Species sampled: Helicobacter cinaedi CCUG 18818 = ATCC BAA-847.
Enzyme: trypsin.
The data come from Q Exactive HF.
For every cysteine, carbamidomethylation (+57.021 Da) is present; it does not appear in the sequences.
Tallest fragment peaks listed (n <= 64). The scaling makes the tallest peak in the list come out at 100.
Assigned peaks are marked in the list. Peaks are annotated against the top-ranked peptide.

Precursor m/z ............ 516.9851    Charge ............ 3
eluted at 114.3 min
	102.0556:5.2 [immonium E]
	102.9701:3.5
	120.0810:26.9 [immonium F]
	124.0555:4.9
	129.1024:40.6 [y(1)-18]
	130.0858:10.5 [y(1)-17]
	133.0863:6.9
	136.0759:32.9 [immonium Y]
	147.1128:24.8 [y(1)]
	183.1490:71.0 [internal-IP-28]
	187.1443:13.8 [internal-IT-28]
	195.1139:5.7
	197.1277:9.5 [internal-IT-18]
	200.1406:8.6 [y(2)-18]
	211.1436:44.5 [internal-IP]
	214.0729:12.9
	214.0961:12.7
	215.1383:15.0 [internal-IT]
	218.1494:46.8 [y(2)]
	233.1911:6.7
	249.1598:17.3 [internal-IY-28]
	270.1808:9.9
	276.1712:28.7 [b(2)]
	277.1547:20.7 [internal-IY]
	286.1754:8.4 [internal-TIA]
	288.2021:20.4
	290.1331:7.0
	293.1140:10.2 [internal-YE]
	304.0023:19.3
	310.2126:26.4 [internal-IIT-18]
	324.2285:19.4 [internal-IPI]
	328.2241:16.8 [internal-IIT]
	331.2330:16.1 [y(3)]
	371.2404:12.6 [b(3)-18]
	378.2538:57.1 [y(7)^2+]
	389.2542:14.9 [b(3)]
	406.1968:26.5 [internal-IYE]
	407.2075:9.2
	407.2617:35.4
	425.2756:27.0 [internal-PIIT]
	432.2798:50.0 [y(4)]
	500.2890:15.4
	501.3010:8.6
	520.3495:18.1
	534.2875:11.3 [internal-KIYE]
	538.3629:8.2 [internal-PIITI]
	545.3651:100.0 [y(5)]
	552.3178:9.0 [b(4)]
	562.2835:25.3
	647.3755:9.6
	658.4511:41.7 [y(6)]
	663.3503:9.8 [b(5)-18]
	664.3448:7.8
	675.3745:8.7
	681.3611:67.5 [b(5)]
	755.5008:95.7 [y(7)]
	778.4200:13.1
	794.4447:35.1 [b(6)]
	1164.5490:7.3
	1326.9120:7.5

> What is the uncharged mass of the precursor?
1547.933 Da, where the mass equals 3 times (m/z − 1.00728).

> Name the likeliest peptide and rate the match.
FKIYEIPIITIAK (99%)

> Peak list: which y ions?
y1, y2, y3, y4, y5, y6 and y7.